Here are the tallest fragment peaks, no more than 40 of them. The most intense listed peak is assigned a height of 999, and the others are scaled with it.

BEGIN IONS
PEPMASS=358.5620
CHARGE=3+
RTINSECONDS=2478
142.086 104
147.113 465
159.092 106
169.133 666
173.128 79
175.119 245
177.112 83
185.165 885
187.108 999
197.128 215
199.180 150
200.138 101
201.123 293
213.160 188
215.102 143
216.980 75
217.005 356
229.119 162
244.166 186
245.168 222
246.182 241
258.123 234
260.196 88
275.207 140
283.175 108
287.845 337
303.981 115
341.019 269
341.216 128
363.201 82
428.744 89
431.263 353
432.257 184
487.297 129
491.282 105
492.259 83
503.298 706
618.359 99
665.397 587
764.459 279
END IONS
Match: LVPVGYGIKK - confident, 99%
Calculated mass: 1072.6645 Da | Precursor error: -0.3 ppm | Matched intensity: 32% | Measured neutral mass: 1072.664 Da | Order not fixed by the main ion series: L1-V2, G5-I8
Assigned peaks: 147.113 = y1 | 275.207 = y2 | 665.397 = y6 | 764.459 = y7 | 431.263 = y8^2 | 287.845 = y8^3 | 213.160 = b2 | 185.165 = a2

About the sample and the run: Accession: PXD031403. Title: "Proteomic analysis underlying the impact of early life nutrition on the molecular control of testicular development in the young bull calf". The analysed material came from Bos taurus. Conditions of this sample: material: testes parenchyma. enzyme=trypsin. Which instrument and fragmentation? Q Exactive and HCD.